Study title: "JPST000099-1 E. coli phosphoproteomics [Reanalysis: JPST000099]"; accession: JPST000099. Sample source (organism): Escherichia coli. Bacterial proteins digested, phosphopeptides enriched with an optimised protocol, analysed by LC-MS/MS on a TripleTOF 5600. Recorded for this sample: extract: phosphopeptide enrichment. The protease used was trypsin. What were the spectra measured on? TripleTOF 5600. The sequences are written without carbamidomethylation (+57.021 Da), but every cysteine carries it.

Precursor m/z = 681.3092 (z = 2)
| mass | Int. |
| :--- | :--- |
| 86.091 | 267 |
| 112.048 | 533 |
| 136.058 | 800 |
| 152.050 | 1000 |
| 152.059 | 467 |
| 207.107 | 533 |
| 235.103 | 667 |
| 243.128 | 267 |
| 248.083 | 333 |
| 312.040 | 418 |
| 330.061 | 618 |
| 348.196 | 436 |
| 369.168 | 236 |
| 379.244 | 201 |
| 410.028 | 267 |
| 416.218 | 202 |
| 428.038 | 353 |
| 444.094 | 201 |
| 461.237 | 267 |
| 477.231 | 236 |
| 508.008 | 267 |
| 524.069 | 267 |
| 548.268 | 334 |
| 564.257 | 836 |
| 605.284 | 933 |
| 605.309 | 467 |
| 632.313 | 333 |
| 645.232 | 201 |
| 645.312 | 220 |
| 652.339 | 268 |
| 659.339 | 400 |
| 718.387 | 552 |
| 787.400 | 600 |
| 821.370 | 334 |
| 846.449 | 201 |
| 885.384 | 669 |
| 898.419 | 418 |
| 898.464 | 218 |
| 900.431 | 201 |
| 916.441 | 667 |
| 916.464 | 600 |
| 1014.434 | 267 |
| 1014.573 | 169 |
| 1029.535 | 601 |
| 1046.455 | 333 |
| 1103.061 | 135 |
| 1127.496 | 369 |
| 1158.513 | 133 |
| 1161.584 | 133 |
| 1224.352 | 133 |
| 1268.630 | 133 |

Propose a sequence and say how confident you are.
SFLES[Phospho]LGSDQAK (confidence 0.99)

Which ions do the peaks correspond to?
348.20 -> b3, 461.24 -> y4, 477.23 -> b4, 548.27 -> y5, 564.26 -> y10(2+), 605.28 -> y6, 632.31 -> parent-H3PO4(2+), 659.34 -> b6-H3PO4, 718.39 -> y7, 787.40 -> y8-H3PO4, 885.38 -> y8, 916.44 -> y9-H3PO4, 1014.43 -> y9, 1029.54 -> y10-H3PO4, 1127.50 -> y10

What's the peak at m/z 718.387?
The peak at m/z 718.387 is assigned to y7, which represents the last 7 residues (LGSDQAK), charge 1+.

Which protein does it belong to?
Chaperone protein HtpG (htpG, P0A6Z5), residues 104 to 115.

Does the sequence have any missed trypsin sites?
No site was missed.